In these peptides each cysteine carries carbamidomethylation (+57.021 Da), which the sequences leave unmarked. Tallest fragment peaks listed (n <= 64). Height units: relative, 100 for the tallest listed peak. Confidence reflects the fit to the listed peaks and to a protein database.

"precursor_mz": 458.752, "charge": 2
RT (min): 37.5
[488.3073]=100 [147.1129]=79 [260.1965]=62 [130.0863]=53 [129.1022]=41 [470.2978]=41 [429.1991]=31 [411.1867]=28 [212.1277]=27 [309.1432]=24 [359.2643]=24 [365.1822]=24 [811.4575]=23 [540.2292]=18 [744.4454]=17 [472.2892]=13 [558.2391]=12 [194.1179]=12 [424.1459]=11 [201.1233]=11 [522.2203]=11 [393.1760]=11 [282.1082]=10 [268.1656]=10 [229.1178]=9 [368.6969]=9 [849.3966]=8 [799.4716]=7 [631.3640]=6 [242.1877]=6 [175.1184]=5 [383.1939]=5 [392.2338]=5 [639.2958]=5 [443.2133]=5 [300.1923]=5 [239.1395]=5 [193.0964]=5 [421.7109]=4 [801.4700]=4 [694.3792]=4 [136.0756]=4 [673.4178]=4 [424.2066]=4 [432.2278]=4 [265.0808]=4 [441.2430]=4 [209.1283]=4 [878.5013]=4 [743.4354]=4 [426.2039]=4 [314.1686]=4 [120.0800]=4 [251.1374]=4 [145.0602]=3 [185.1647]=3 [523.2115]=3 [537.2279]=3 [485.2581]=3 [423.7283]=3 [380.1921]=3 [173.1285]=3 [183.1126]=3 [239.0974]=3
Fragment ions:
m/z 147.1129: y1 +K
m/z 260.1965: y2 +I
m/z 359.2643: y3 +V
m/z 488.3073: y4 +E
m/z 201.1233: b2 +VT
m/z 314.1686: b3 +P[Oxidation]
m/z 429.1991: b4 +D
m/z 558.2391: b5 +E
m/z 129.1022: y1-H2O
m/z 130.0863: y1-NH3
m/z 242.1877: y2-H2O
m/z 470.2978: y4-H2O
m/z 183.1126: b2-H2O
m/z 411.1867: b4-H2O
m/z 540.2292: b5-H2O
m/z 639.2958: b6-H2O
m/z 173.1285: a2
m/z 229.1178: internal-EV
Candidate: VTP[Oxidation]DEVIK
Probability correct: 90%
Modified residues: oxidation on P3
Calculated monoisotopic mass: 915.4913 Da
Intensity explained: 61%
Bond coverage: 6 of 7
Precursor neutral mass: 915.489 Da
Order not shown by the fragments: V1-T2

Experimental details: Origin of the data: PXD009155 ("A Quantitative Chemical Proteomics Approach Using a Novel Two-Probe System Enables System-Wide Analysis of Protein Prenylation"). The study covers Homo sapiens and Mus musculus. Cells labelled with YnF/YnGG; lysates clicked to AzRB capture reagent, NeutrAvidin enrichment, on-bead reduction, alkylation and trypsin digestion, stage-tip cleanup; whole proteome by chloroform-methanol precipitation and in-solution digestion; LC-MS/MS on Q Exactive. Digested with trypsin. Instrument of acquisition: Q Exactive.